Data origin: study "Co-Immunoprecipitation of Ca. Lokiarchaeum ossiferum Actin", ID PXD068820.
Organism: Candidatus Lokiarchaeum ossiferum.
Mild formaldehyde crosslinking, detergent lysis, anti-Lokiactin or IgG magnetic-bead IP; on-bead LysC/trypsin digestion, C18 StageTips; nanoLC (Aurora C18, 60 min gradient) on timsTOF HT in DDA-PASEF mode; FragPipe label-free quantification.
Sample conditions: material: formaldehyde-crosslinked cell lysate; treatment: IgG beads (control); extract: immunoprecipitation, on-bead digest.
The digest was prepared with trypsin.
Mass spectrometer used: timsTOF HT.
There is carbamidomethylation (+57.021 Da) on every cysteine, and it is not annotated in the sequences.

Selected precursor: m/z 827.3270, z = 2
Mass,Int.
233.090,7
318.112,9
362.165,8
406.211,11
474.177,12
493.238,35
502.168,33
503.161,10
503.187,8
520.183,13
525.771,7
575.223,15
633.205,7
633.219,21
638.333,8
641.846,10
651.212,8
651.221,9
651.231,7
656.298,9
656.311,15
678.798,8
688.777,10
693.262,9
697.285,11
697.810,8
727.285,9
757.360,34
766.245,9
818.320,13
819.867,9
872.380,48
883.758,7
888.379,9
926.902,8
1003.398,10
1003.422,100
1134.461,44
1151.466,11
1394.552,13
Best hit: EM(+15.99)GWMMDTYSMQK (prob. 0.60) / EMGW(+15.99)MMDTYSMQK (prob. 0.40)
Annotation for the leading candidate: {"y3": 406.21, "y4": 493.24, "y5": 656.31, "y6": 757.36, "y7": 872.38, "y8": 1003.42, "y9": 1134.46, "b4": 520.18, "b5": 651.23, "b4-H2O": 502.17, "b5-H2O": 633.22, "precursor-H2O++": 818.32}